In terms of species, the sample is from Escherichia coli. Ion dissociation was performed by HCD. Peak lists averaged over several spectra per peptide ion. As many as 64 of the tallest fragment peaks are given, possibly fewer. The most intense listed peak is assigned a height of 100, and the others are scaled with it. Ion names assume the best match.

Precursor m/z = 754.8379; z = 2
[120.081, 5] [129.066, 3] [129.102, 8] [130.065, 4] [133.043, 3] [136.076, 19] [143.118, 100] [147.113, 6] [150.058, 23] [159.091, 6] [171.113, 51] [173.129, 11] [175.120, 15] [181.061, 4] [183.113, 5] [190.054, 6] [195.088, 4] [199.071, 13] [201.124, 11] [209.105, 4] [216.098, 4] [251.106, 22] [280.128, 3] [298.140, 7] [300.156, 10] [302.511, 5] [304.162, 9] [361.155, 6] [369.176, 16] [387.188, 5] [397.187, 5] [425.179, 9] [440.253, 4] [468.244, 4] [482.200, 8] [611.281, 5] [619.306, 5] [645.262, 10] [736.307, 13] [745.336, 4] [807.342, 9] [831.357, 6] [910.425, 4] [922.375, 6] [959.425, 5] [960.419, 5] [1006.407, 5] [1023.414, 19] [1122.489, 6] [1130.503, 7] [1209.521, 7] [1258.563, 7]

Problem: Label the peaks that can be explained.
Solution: 150.06 [y1] | 251.11 [y2] | 736.31 [y6] | 807.34 [y7] | 922.38 [y8] | 1023.41 [y9] | 1122.49 [y10] | 1209.52 [y11] | 171.11 [b2] | 300.16 [b3] | 387.19 [b4] | 910.43 [b9] | 1130.50 [b11] | 1258.56 [b12] | 361.16 [y3-H2O] | 369.18 [b4-H2O] | 468.24 [b5-H2O] | 143.12 [a2] | 173.13 [internal VT-CO] | 183.11 [internal VT-H2O] | 195.09 [internal HG] | 201.12 [internal VT] | 209.11 [internal AH] | 425.18 [internal TDAH] | 136.08 [imm Y]

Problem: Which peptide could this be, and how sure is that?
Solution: GIESVTDAHGYQTM, probability 99%

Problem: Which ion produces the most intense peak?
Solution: m/z 143.118 is labelled a2, which refers to the first 2 residues (GI), charge 1+, minus CO.